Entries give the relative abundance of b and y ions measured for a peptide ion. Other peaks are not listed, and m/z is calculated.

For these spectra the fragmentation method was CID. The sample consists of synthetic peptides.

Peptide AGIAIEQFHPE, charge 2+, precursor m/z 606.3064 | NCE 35
242.1499(0.11) [b3] 245.1132(0.15) [y2] 313.1870(0.26) [b4] 329.1532(0.01) [y5(2+)] 382.1721(0.24) [y3] 393.6745(0.01) [y6(2+)]
426.2711(0.23) [b5] 450.2165(0.02) [y7(2+)] 484.2534(0.01) [b9(2+)] 485.7351(0.06) [y8(2+)] 529.2405(0.26) [y4] 532.7798(0.04) [b10(2+)]
542.2771(0.13) [y9(2+)] 555.3137(0.20) [b6] 657.2991(0.29) [y5] 683.3723(0.18) [b7] 786.3417(1.00) [y6] 830.4407(0.21) [b8]
899.4258(0.53) [y7] 967.4996(0.21) [b9] 970.4629(0.34) [y8] 1064.5524(0.01) [b10] 1083.5470(0.01) [y9] 1140.5684(0.01) [y10]

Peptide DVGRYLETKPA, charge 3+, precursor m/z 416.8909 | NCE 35
158.1050(0.01) [y3(2+)] 187.1077(0.84) [y2] 214.6162(0.01) [b4(2+)] 215.1026(0.35) [b2] 272.1241(0.01) [b3] 273.1501(0.01) [y5(2+)]
296.1479(0.01) [b5(2+)] 315.2027(0.01) [y3] 352.6899(0.01) [b6(2+)] 411.2238(0.01) [y7(2+)] 416.2504(0.01) [y4] 417.2112(0.01) [b7(2+)]
428.2252(0.01) [b4] 467.7351(0.01) [b8(2+)] 489.2744(0.02) [y8(2+)] 517.7851(1.00) [y9(2+)] 531.7825(0.01) [b9(2+)] 545.2930(0.23) [y5]
567.3193(0.01) [y10(2+)] 580.3090(0.01) [b10(2+)] 591.2885(0.02) [b5] 658.3770(0.01) [y6] 704.3726(0.02) [b6] 821.4404(0.01) [y7]
833.4152(0.01) [b7] 934.4629(0.01) [b8]

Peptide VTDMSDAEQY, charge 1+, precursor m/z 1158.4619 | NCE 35
439.1823(0.01) [y3] 447.1908(0.01) [b4] 510.2195(0.02) [y4] 534.2228(0.03) [b5] 625.2464(0.05) [y5] 649.2498(0.16) [b6]
712.2784(0.04) [y6] 720.2869(0.20) [b7] 843.3189(0.06) [y7] 849.3295(0.69) [b8] 958.3458(0.07) [y8] 977.3881(1.00) [b9]
1059.3936(0.01) [y9]

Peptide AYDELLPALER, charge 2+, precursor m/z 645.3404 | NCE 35
235.1077(0.02) [b2] 293.1714(0.01) [y5(2+)] 304.1616(0.02) [y2] 349.7134(0.01) [y6(2+)] 350.1347(0.04) [b3] 406.2554(0.01) [y7(2+)]
417.2456(0.02) [y3] 470.7767(0.01) [y8(2+)] 479.1772(0.04) [b4] 488.2827(0.02) [y4] 528.2902(0.01) [y9(2+)] 585.3355(1.00) [y5]
592.2613(0.21) [b5] 609.8219(0.01) [y10(2+)] 698.4196(0.38) [y6] 705.3454(0.56) [b6] 802.3981(0.01) [b7] 811.5036(0.11) [y7]
873.4352(0.01) [b8] 940.5462(0.04) [y8] 986.5193(0.02) [b9] 1055.5731(0.08) [y9] 1115.5619(0.01) [b10]

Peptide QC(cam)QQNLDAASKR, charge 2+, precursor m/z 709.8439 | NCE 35
289.0965(0.05) [b2] 303.2139(0.07) [y2] 390.2459(0.18) [y3] 417.1551(0.06) [b3] 461.2831(0.16) [y4] 501.7700(0.02) [y9(2+)]
532.3202(1.00) [y5] 545.2137(0.03) [b4] 565.7993(0.11) [y10(2+)] 622.7880(0.03) [b11(2+)] 645.8146(0.18) [y11(2+)] 647.3471(0.39) [y6]
659.2566(0.05) [b5] 760.4312(0.18) [y7] 772.3406(0.03) [b6] 874.4741(0.28) [y8] 887.3676(0.27) [b7] 958.4047(0.04) [b8]
1002.5327(0.16) [y9] 1029.4418(0.04) [b9] 1116.4739(0.03) [b10] 1130.5913(0.15) [y10] 1244.5688(0.08) [b11] 1290.6219(0.01) [y11]

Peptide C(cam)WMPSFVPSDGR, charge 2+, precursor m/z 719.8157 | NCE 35
232.1404(0.03) [y2] 315.6639(0.01) [y6(2+)] 347.1172(0.22) [b2] 347.1674(0.22) [y3] 389.1981(0.02) [y7(2+)] 434.1994(0.02) [y4]
478.1577(0.50) [b3] 481.2405(0.02) [y9(2+)] 531.2521(0.51) [y5] 546.7607(0.08) [y10(2+)] 575.2105(0.03) [b4] 630.3206(0.14) [y6]
639.8004(0.04) [y11(2+)] 777.3890(0.05) [y7] 809.3109(0.07) [b6] 864.4210(0.03) [y8] 908.3793(0.35) [b7] 961.4738(1.00) [y9]
1005.4321(0.02) [b8] 1092.4641(0.20) [b9] 1092.5143(0.20) [y10] 1207.4911(0.01) [b10] 1264.5126(0.03) [b11] 1278.5936(0.01) [y11]

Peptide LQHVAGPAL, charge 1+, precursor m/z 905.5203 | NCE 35
300.1918(0.03) [y3] 357.2133(0.02) [y4] 379.2088(0.36) [b3] 428.2504(0.07) [y5] 478.2773(0.65) [b4] 527.3188(0.10) [y6]
549.3143(0.78) [b5] 606.3358(1.00) [b6] 664.3777(0.65) [y7] 703.3886(0.05) [b7] 774.4257(0.75) [b8] 792.4363(0.03) [y8]

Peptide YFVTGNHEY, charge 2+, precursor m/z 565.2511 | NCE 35
182.0812(0.02) [y1] 281.6164(0.01) [y4(2+)] 310.1272(0.02) [y5(2+)] 311.1237(0.65) [y2] 311.1390(0.65) [b2] 360.6510(0.01) [y6(2+)]
410.1852(0.23) [y7(2+)] 410.1928(0.23) [b7(2+)] 410.2074(0.23) [b3] 448.1827(0.03) [y3] 474.7141(0.09) [b8(2+)] 483.7194(0.02) [y8(2+)]
511.2551(0.11) [b4] 619.2471(0.29) [y5] 682.3195(0.01) [b6] 720.2947(0.72) [y6] 819.3632(1.00) [y7] 819.3784(1.00) [b7]
948.4210(0.04) [b8] 966.4316(0.04) [y8]

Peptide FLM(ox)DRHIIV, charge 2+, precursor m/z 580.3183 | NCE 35
231.1703(0.06) [y2] 261.1598(0.01) [b2] 340.1653(0.01) [b5(2+)] 344.2544(0.01) [y3] 376.7243(0.01) [y6(2+)] 408.1952(0.01) [b3]
408.6947(0.10) [b6(2+)] 450.2420(0.05) [y7(2+)] 465.2367(0.64) [b7(2+)] 481.3133(0.02) [y4] 506.7841(0.02) [y8(2+)] 521.7787(1.00) [b8(2+)]
523.2221(0.04) [b4] 637.4144(0.04) [y5] 679.3232(0.01) [b5] 752.4413(0.03) [y6] 816.3821(0.12) [b6] 899.4767(0.03) [y7]
929.4662(0.18) [b7] 1012.5608(0.01) [y8] 1042.5503(0.01) [b8]

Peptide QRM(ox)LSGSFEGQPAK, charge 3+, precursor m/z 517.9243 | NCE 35
147.1128(0.02) [y1] 158.1050(0.01) [y3(2+)] 216.6048(0.02) [b3(2+)] 218.1499(0.02) [y2] 222.1343(0.01) [y4(2+)] 273.1469(0.03) [b4(2+)]
285.1670(0.03) [b2] 315.1663(0.25) [y6(2+)] 315.2027(0.25) [y3] 316.6629(0.10) [b5(2+)] 345.1736(0.04) [b6(2+)] 388.6896(0.38) [b7(2+)]
388.7005(0.38) [y7(2+)] 432.2024(0.13) [b3] 432.2165(0.13) [y8(2+)] 443.2613(0.11) [y4] 460.7273(0.09) [y9(2+)] 462.2238(0.26) [b8(2+)]
500.2827(1.00) [y5] 504.2433(0.09) [y10(2+)] 526.7451(0.09) [b9(2+)] 545.2864(0.08) [b4] 555.2559(0.11) [b10(2+)] 560.7853(0.03) [y11(2+)]
619.2852(0.28) [b11(2+)] 629.3253(0.48) [y6] 632.3185(0.15) [b5] 634.3030(0.04) [y12(2+)] 667.8115(0.20) [b12(2+)] 689.3399(0.14) [b6]
703.3301(0.23) [b13(2+)] 712.3536(0.07) [y13(2+)] 776.3719(0.29) [b7] 776.3937(0.29) [y7] 863.4258(0.04) [y8] 920.4472(0.07) [y9]
923.4404(0.03) [b8] 1007.4792(0.01) [y10] 1109.5044(0.01) [b10]